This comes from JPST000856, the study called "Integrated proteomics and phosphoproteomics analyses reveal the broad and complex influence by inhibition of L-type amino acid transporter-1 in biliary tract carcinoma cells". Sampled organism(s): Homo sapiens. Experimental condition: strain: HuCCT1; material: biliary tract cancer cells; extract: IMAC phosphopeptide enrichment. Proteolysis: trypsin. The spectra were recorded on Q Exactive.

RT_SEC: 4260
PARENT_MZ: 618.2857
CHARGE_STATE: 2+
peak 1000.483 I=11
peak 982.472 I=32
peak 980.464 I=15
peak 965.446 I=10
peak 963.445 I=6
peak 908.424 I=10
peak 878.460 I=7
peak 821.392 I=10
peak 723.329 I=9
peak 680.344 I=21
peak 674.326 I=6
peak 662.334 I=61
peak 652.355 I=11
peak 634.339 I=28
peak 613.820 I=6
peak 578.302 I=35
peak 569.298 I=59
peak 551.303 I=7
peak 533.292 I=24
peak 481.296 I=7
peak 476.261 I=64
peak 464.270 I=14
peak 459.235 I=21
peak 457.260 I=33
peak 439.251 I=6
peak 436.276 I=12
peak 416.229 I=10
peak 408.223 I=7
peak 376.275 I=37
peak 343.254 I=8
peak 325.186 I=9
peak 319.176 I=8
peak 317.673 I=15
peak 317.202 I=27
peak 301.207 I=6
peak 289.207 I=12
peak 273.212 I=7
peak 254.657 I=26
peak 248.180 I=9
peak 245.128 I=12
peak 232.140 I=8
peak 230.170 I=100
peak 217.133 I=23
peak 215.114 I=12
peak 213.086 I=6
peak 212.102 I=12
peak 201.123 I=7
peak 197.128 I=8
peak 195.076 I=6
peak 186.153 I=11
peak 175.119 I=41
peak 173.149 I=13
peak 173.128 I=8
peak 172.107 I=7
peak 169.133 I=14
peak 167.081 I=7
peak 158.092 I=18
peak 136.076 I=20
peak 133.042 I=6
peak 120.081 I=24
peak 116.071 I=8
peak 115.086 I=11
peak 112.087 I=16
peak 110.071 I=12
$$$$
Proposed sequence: (tmt)-SFS(ph)EPFGR
Estimated confidence: very strong, 99%
Mods: a TMT 6/10/11-plex tag on the N-terminus and phosphorylation on S3; Calculated mass: 1234.5586 Da; From protein: Myeloid leukemia factor 1 (MLF1, P58340); Neutral mass: 1234.557 Da; Order taken from the database: S3-E4, P5-F6
Ions assigned: 112.087 -> immonium R-NH3, 120.081 -> immonium F, 158.092 -> y1-NH3, 175.119 -> y1, 215.114 -> y2-NH3, 230.170 -> whole tag, 232.140 -> y2, 289.207 -> a1, 317.202 -> b1, 436.276 -> a2, 459.235 -> y4-NH3, 464.270 -> b2, 476.261 -> y4, 533.292 -> b3-H3PO4, 569.298 -> parent-H3PO4++, 662.334 -> b4-H3PO4, 674.326 -> y6-H3PO4, 821.392 -> y7-H3PO4